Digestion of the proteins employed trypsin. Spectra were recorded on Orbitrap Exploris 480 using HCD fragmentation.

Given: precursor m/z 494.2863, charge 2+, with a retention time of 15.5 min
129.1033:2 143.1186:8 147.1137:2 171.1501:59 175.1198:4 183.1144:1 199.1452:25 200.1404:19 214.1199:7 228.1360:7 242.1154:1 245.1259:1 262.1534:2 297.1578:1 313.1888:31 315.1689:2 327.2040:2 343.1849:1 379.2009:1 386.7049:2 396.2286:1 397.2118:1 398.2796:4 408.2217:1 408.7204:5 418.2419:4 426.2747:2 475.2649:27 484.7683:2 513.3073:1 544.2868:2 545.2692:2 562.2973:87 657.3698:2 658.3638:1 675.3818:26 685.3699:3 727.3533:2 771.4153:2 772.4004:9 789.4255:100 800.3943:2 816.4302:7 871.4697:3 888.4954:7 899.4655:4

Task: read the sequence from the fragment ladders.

Since the precursor at m/z 494.2863 has charge 2+, its neutral mass is 986.558 Da.

y series read C-terminus first; origin at water plus a proton (19.018):
y1 175.1198: +156.1020 = R
y2 262.1534: +87.0336 = S
y? 418.2419: +156.0885 = possibly R, or G + V
y? 475.2649: +57.0230 = G
y? 562.2973: +87.0324 = S
y? 675.3818: +113.0845 = L/I
y? 789.4255: +114.0437 = N
y? 888.4954: +99.0699 = V
What is left from the last y ion to MH+: 99.07 = V

b series, N-terminal residue first, counted from a proton (1.007):
b2 199.1452: +198.1379 = maybe V + V
b3 313.1888: +114.0436 = N
b4 426.2747: +113.0859 = L/I
b5 513.3073: +87.0326 = S

The steps fix VVNLSG[156.0885 Da]SR, where a mass stands for residues that they leave open. Mass does not tell L from I, so L stands for either.

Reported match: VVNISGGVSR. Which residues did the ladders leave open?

156.0885: GV, 156.090 by calculation
Calculated mass 986.551 Da; observed 986.558 Da.

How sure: near certain
Explained peaks: y1 = 175.1198, y2 = 262.1534, y4 = 418.2419, y5 = 475.2649, y6 = 562.2973, y7 = 675.3818, y8 = 789.4255, y9 = 888.4954, b2 = 199.1452, b3 = 313.1888, b4 = 426.2747, b5 = 513.3073, y2-NH3 = 245.1259, y6-H2O = 544.2868, y6-NH3 = 545.2692, y7-H2O = 657.3698, y8-H2O = 771.4153, y8-NH3 = 772.4004, y8-NH3^2 = 386.7049, y9-NH3 = 871.4697, a2 = 171.1501, a4 = 398.2796, internal NI-CO = 200.1404, internal VN = 214.1199, internal NI = 228.1360, internal NIS-H2O = 297.1578, internal NIS = 315.1689, internal VNI = 327.2040